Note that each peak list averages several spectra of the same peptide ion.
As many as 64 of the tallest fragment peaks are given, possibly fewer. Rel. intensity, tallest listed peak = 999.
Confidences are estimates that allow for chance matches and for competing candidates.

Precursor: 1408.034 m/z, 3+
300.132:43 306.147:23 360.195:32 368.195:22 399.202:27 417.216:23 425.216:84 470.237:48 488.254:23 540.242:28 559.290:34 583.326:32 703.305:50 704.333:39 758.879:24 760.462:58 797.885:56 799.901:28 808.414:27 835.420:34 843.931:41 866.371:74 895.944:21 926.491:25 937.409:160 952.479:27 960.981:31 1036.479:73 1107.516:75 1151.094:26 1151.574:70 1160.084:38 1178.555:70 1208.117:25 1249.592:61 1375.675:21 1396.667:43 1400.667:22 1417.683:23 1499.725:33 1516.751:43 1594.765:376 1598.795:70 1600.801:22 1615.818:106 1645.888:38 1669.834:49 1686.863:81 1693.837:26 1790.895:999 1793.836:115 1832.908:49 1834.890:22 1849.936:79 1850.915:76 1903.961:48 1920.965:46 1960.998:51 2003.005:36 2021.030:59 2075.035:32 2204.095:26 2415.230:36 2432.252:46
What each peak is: y3 at 425.22; y4 at 540.24; y5 at 703.31; y6 at 866.37; y7 at 937.41; y8 at 1036.48; y9 at 1107.52; y10 at 1178.56; y11 at 1249.59; y12 at 1396.67; y14 at 1594.77; y14(2+) at 797.89; y15 at 1693.84; y16 at 1790.90; y16(2+) at 895.94; y17 at 1903.96; y17(2+) at 952.48; y18 at 1961.00; y19 at 2075.04; y21(2+) at 1151.57; b12 at 1417.68; b13 at 1516.75; b13(2+) at 758.88; b14 at 1615.82; b14(2+) at 808.41; b15 at 1686.86; b15(2+) at 843.93; b16 at 1849.94; b17 at 1920.97; b17(2+) at 960.98; b21(2+) at 1160.08; b22 at 2432.25; b12-NH3 at 1400.67; b13-NH3 at 1499.73; b14-NH3 at 1598.80; b14-NH3(2+) at 799.90; b15-NH3 at 1669.83; b15-NH3(2+) at 835.42; b16-NH3 at 1832.91; b18-NH3 at 2003.01; b22-NH3 at 2415.23; b22-NH3(2+) at 1208.12; internal QNG at 300.13; internal AYA at 306.15; internal VQNG at 399.20; internal PTFA at 417.22; internal PTFAA at 488.25; internal PTFAAA at 559.29; b16+i at 1850.92
Ranked matches:
  QIADDYQQALRDVVAYAVQNGIPVPTFAAAVAYYDSYR (firm)
Modifications: none; Calculated mass: 4221.0807 Da; Order not fixed by the main ion series: Q1-D12, V18-Q19, P25-T26, S36-R38

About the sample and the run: Biological source: Escherichia coli. Which fragmentation method? HCD.